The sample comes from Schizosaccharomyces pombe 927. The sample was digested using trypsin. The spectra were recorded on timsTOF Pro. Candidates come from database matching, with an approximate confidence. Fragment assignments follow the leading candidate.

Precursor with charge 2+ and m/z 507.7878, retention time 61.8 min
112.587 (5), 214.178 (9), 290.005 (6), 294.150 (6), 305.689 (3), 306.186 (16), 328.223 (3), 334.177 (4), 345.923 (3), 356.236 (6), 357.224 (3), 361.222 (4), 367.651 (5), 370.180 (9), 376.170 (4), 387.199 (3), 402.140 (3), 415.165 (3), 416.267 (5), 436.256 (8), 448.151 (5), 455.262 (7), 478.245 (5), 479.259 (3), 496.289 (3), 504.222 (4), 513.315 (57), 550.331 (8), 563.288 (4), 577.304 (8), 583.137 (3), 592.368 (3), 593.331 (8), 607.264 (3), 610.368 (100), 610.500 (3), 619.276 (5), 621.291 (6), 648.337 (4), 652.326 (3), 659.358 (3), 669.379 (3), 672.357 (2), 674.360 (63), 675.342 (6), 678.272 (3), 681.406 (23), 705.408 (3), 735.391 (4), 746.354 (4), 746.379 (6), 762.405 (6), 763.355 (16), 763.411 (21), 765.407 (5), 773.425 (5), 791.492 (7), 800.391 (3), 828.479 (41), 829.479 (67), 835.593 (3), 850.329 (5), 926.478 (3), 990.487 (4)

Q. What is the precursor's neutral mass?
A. Result 1013.561 Da; calc: (m/z − 1.00728) × 2.

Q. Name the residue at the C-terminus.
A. Arginine (R).

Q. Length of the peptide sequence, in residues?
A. 9 amino acid residues.

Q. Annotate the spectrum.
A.
- 416.27: y3 +QLR
- 513.32: y4 +P
- 610.37: y5 +P
- 305.69: y5^2
- 681.41: y6 +A
- 828.48: y7 +F
- 334.18: b3 +SVF
- 496.29: y4-NH3
- 387.20: b4-H2O
- 306.19: a3
- 436.26: int PPQL

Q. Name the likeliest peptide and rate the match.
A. SVFAPPQLR (confidence 0.99)

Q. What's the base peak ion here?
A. The annotation at m/z 610.368 is y5, which stands for the last 5 residues (PPQLR), charge 1+.

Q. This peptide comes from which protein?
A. Probable thymidylate synthase (SPAC15E1.04, Q9UTI7), residues 357 to 365.